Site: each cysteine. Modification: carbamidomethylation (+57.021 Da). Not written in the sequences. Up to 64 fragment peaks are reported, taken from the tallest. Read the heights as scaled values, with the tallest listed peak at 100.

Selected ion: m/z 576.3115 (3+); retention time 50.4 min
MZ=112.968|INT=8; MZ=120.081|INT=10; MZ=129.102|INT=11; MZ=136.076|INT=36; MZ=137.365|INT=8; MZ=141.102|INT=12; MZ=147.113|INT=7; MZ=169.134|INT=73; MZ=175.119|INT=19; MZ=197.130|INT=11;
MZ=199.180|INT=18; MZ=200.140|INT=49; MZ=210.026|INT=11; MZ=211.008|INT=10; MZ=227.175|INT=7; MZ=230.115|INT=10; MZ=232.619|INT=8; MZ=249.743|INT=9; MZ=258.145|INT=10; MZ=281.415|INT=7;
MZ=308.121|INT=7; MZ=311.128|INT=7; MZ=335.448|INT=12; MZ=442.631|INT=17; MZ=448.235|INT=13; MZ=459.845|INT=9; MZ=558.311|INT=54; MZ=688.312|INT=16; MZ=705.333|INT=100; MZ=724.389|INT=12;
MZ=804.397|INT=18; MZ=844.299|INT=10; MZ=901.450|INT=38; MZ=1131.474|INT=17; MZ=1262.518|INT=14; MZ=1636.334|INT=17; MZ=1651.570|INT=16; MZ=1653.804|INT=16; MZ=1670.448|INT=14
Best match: LLTQEGIAPVQECIR
Confidence in the match: 90%
PTMs: only the fixed ones
Molecular formula: C74H127N21O24S
Theoretical neutral mass: 1725.9084 Da
Cleavages seen: 6 of 14
Neutral mass: 1725.913 Da
Stretches of unproven order: T3-A8, Q11-E12, C13-I14
Marked peaks:
ion	m/z
y1	175.119
y3	448.235
y5	705.333
y6	804.397
y7	901.450
b2	227.175
y5-NH3	688.312
a2	199.180

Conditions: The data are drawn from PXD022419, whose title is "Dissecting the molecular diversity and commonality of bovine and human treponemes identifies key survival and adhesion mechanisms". Sample details: material: cell pellet. The protease used was trypsin. Spectrometer: Q Exactive.